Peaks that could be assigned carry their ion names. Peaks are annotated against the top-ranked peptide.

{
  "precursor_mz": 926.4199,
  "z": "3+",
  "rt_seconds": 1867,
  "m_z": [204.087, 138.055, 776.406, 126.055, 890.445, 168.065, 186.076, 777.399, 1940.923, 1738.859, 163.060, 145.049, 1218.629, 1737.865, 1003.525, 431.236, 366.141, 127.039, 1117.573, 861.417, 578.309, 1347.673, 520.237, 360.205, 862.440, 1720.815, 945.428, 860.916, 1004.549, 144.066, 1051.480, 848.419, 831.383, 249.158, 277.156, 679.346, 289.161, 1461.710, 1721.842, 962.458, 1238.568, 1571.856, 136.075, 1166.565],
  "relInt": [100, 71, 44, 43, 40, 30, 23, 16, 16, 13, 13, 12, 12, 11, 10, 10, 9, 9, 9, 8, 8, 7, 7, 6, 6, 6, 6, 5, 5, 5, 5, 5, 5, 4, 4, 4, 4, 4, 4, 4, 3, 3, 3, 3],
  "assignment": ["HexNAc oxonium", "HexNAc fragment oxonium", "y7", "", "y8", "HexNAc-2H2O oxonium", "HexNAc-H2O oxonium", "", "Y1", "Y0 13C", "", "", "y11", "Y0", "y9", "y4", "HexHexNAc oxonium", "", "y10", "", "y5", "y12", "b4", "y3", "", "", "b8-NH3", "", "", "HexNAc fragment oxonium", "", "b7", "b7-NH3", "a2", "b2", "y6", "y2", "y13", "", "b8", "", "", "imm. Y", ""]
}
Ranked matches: {"IYNETNINPTFAANR carrying about 1038 Da of N-glycan of unsettled composition, taking the precursor as the M+1 isotope peak": "fairly high, 90%"}

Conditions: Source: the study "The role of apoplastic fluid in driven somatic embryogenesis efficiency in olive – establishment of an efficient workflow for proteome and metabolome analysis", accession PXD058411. Organism: Olea europaea subsp. europaea. The study develops a workflow to analyse proteins and metabolites secreted by olive embryogenic cultures into their liquid conditioned medium, to explore factors affecting somatic embryogenesis competence. Secreted proteins were concentrated by lyophilization, precipitated, and identified by LC-MS/MS, while metabolites were profiled by NMR against fresh control medium. Sample conditions: strain: cultivar Galega vulgar, embryogenic line; material: conditioned culture medium (secretome). The protein sample was treated with trypsin for digestion. Spectra were acquired on Orbitrap Exploris 240.